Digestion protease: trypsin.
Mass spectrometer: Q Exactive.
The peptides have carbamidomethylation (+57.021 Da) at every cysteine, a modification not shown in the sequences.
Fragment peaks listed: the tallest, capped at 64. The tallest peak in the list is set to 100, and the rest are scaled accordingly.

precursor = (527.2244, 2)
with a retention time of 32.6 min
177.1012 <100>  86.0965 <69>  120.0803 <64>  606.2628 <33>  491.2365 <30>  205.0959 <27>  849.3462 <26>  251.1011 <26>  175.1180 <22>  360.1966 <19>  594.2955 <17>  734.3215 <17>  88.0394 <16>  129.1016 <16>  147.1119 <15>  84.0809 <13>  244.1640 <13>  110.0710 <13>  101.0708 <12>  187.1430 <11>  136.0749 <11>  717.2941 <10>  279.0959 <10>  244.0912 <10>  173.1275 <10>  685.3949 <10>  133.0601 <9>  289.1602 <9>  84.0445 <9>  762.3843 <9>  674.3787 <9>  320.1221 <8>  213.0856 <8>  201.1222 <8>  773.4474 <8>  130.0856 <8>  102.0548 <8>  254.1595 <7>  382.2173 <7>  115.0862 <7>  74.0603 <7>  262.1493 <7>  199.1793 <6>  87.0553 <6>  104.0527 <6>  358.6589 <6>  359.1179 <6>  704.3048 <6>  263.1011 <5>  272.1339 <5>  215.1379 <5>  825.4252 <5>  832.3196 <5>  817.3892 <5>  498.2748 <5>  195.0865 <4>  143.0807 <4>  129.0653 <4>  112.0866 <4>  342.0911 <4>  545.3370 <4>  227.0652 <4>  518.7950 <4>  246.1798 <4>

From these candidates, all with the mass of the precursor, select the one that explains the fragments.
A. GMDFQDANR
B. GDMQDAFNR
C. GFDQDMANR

C
The counts of b and y ions that match are 3 for A, 2 for B and 9 for C.

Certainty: 99%
Assignments: immonium Q-NH3 at 84.0445 | immonium N at 87.0553 | immonium D at 88.0394 | immonium Q at 101.0708 | immonium M at 104.0527 | immonium R-NH3 at 112.0866 | immonium F at 120.0803 | y1 at 175.1180 | a2 at 177.1012 | b2 at 205.0959 | DQ internal at 244.0912 | FD internal at 263.1011 | y2-NH3 at 272.1339 | y2 at 289.1602 | b3 at 320.1221 | y6-H2O 2+ at 358.6589 | DQD internal at 359.1179 | y3 at 360.1966 | y4 at 491.2365 | y5 at 606.2628 | y6-NH3 at 717.2941 | y6 at 734.3215 | y7-NH3 at 832.3196 | y7 at 849.3462